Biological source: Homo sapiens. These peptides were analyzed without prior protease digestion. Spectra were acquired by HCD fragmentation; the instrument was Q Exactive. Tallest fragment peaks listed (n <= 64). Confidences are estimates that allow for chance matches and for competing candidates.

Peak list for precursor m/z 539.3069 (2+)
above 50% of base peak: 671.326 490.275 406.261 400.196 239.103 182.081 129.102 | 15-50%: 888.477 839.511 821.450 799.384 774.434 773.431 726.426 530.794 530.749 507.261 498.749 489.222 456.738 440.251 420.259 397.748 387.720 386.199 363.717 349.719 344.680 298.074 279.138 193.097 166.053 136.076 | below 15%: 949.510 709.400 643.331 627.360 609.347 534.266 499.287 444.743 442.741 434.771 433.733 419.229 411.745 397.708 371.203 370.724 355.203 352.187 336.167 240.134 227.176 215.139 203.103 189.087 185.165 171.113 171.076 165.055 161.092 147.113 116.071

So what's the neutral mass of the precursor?
Evaluating 2 × (m/z − 1.00728) gives 1076.599 Da.

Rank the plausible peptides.
KQNKQVLGY
Estimated probability: 0.99
Alternative assignments: n/a

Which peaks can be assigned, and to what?
y1 +Y at 182.081; y2 +G at 239.103; y3 +L at 352.187; y7 at 821.450; y8 +Q at 949.510; b3 +KQN at 371.203; b5 +KQ at 627.360; b6 +V at 726.426; b6^2 at 363.717; b7 +L at 839.511; b7^2 at 420.259; b2-NH3 at 240.134; b5-H2O at 609.347; b6-NH3 at 709.400; b6-NH3^2 at 355.203; b7-NH3^2 at 411.745; p-NH3^2 at 530.794; Imm-Y at 136.076